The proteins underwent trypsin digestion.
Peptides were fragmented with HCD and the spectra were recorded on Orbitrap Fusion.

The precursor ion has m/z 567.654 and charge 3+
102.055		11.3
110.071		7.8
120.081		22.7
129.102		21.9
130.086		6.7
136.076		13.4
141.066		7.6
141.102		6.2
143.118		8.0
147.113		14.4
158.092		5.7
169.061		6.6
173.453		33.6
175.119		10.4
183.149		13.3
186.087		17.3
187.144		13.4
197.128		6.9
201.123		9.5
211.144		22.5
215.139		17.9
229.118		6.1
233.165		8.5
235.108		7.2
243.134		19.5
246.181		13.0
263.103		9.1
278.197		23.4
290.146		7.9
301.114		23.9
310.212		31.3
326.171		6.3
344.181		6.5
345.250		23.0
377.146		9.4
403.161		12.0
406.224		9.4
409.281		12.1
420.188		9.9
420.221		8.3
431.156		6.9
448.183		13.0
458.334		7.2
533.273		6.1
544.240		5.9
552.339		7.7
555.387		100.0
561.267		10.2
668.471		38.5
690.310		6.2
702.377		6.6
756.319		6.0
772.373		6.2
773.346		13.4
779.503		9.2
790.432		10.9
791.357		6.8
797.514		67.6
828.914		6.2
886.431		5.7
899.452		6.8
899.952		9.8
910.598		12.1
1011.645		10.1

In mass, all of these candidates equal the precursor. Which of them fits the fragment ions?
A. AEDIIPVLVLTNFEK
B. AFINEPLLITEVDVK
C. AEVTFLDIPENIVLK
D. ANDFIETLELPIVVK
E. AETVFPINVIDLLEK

Candidate D. Counting the matched b and y ions gives 1 for A, 2 for B, 1 for C, 16 for D and 1 for E.

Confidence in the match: very high
Peak assignments:
| m/z | ion |
|---|---|
| 147.11 | y1 |
| 246.18 | y2 |
| 345.25 | y3 |
| 458.33 | y4 |
| 555.39 | y5 |
| 278.20 | y5^2 |
| 668.47 | y6 |
| 797.51 | y7 |
| 910.60 | y8 |
| 1011.65 | y9 |
| 186.09 | b2 |
| 301.11 | b3 |
| 448.18 | b4 |
| 561.27 | b5 |
| 690.31 | b6 |
| 791.36 | b7 |
| 129.10 | y1-18 |
| 130.09 | y1-17 |
| 779.50 | y7-18 |
| 169.06 | b2-17 |
| 431.16 | b4-17 |
| 544.24 | b5-17 |
| 773.35 | b7-18 |
| 886.43 | b8-18 |
| 158.09 | a2 |
| 420.19 | a4 |
| 533.27 | a5 |
| 183.15 | internal-LP-28 |
| 187.14 | internal-TL-28 |
| 197.13 | internal-TL-18 |
| 211.14 | internal-LP |
| 215.14 | internal-TL |
| 235.11 | internal-DF-28 |
| 243.13 | internal-IE |
| 263.10 | internal-DF |
| 310.21 | internal-PIV |
| 326.17 | internal-IET-18 |
| 344.18 | internal-IET |
| 377.15 | internal-NDF |
| 409.28 | internal-PIVV |
| 102.06 | imm(E) |
| 120.08 | imm(F) |